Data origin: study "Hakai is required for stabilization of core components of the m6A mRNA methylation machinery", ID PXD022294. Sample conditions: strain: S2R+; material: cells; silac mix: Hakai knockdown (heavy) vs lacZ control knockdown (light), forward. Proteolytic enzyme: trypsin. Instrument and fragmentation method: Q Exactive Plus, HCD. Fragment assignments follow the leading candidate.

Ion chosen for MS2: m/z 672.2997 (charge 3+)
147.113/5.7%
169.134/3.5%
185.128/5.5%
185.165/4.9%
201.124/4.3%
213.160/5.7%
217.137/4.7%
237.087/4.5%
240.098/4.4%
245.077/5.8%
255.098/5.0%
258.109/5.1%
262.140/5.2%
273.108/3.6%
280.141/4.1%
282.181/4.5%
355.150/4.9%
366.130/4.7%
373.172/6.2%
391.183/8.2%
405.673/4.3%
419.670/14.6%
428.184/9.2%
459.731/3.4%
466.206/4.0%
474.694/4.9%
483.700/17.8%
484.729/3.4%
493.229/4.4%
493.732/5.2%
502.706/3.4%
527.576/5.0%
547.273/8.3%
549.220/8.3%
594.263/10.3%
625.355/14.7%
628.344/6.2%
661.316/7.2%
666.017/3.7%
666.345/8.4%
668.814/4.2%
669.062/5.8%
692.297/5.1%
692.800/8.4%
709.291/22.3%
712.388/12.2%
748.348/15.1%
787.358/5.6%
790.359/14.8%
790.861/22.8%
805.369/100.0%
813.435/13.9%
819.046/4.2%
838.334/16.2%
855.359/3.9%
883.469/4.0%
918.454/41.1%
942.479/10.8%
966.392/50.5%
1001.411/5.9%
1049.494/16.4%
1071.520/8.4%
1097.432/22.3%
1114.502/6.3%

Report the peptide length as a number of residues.
It has 20 residues.

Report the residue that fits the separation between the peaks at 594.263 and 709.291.
Gap 115.028: aspartate (D), residue mass 115.027.

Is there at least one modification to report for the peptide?
No, nothing to report.

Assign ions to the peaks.
y1 +K 147.113, y2 +D 262.140, y3 +E 391.183, y5 +GV 547.273, y6 +N 661.316, y7 +S 748.348, y8 +G 805.369, y9 +L 918.454, y9 2+ 459.731, y10 +M 1049.494, b3 +AAH 280.141, b5 +AD 466.206, b7 +GA 594.263, b8 +D 709.291, b8 2+ 355.150, b9 +E 838.334, b9 2+ 419.670, b10 +Q 966.392, b10 2+ 483.700, b11 +M 1097.432, b11 2+ 549.220, y3-H2O 373.172, y8-H2O 787.358, b10-H2O 2+ 474.694, internal EQ-H2O 240.098, internal DE 245.077, internal EQ 258.109

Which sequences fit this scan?
AAHADGADEQMLGSNGVEDK
Confidence in the match: almost certain, 99%

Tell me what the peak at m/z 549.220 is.
The identity of the m/z 549.220 peak is b11 2+: the first 11 residues (AAHADGADEQM), charge 2+.

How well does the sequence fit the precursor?
Error in ppm: +3.7 (calculated m/z 672.2972).

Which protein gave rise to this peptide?
alpha-glucosidase (CD98hc, A0A0B4KGE4), residues 71 to 90.

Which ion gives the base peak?
m/z 805.369, ion y8, the last 8 residues (GSNGVEDK), charge 1+.